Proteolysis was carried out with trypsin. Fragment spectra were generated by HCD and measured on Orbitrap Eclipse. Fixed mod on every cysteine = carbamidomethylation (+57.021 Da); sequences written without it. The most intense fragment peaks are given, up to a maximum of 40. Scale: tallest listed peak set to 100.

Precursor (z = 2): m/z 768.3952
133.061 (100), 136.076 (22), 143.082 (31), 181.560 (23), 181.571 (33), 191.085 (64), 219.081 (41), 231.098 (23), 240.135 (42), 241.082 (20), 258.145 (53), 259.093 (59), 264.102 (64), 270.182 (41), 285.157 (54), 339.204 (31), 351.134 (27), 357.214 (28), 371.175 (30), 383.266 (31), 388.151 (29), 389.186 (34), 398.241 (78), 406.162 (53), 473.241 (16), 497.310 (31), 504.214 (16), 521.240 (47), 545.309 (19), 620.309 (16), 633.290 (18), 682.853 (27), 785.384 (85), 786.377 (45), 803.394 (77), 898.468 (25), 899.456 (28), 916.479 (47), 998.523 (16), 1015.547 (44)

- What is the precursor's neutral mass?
  From (m/z − 1.00728) × 2 we get 1534.776 Da.

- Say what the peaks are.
    133.061 y1
  264.102 y2
  351.134 y3
  521.240 y4
  620.309 y5
  259.093 b2
  406.162 b3
  633.290 b5
  803.394 b6
  916.479 b7
  1015.547 b8
  504.214 y4-NH3
  241.082 b2-H2O
  388.151 b3-H2O
  785.384 b6-H2O
  898.468 b7-H2O
  899.456 b7-NH3
  998.523 b8-NH3
  231.098 a2
  191.085 int. SM-CO
  219.081 int. SM
  240.135 int. K(ac)S-H2O
  258.145 int. K(ac)S
  270.182 int. VK(ac)
  285.157 int. NK(ac)
  339.204 int. VK(ac)S-H2O
  357.214 int. VK(ac)S
  371.175 int. K(ac)SM-H2O
  383.266 int. K(ac)LV
  389.186 int. K(ac)SM
  398.241 int. INK(ac)
  497.310 int. NK(ac)LV
  545.309 int. FINK(ac)

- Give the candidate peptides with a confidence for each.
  {"EEFINK(ac)LVK(ac)SMN": 0.90}

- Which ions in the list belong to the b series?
  b2, b3, b5, b6, b7 and b8.

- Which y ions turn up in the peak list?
  y1, y2, y3, y4 and y5.

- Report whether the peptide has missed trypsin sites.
  Zero.

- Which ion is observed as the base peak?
  Ion y1 is the peak at m/z 133.061: the last residue (N), charge 1+.